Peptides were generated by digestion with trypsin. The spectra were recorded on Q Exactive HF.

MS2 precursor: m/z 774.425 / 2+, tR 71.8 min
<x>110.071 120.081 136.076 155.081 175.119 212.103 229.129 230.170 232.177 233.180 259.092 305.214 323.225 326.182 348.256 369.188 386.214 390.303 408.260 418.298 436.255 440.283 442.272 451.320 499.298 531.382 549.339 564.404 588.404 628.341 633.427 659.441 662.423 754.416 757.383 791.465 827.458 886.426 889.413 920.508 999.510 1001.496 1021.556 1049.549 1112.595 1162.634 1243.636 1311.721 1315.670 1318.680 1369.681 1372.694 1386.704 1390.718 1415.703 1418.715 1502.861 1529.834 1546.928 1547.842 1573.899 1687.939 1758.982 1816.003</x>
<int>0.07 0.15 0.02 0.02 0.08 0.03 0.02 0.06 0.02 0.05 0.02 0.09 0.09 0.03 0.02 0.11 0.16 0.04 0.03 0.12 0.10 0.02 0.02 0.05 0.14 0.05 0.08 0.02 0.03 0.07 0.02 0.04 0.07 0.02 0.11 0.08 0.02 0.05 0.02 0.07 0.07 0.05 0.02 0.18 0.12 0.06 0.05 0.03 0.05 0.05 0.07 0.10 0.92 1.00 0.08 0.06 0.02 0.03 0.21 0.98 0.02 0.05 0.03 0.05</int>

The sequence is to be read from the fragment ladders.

Given a precursor m/z of 774.425 and a charge of 2+, the neutral mass equals 1546.835 Da.

y series, read from the C-terminus, beginning at water plus a proton (19.018):
y1 175.119: +156.101 = R
y? 386.214: +211.095 = a gap (could be N + P, in either order)
y? 499.298: +113.084 = L/I
y? 628.341: +129.043 = E
y? 757.383: +129.042 = E
y? 886.426: +129.043 = E
y? 999.510: +113.084 = L/I
y? 1112.595: +113.085 = L/I
Subtract the last y ion from the whole peptide (MH+): 435.25 = M with the terminal +304.21

b series, read from the N-terminus, beginning at a proton (1.007):
b1 436.255: +435.248 = M with the terminal +304.21
b2 549.339: +113.084 = L/I
b3 662.423: +113.084 = L/I
b4 791.465: +129.042 = E
b5 920.508: +129.043 = E
b6 1049.549: +129.041 = E
b7 1162.634: +113.085 = L/I

Result: [+304.2071]-MLLEEEL{211.095}R, incomplete where a mass is shown. Mass does not tell L from I, so L stands for either.

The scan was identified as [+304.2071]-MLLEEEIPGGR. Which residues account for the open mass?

The gap of 211.095 is PGG, calculated 211.096.
Total: 1546.835 Da calculated, 1546.835 Da from the precursor.

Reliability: near certain, 99%
Marked peaks: {"y1": 175.119, "internal PGG": 212.103, "cleaved tag": 305.214, "y4-NH3": 369.188, "y4": 386.214, "a1": 408.260, "b1": 436.255, "y5": 499.298, "b2": 549.339, "y6": 628.341, "b3": 662.423, "y7": 757.383, "b4": 791.465, "y8": 886.426, "b5": 920.508, "y9": 999.510, "a6": 1021.556, "b6": 1049.549, "y10": 1112.595, "b7": 1162.634, "p": 1547.842}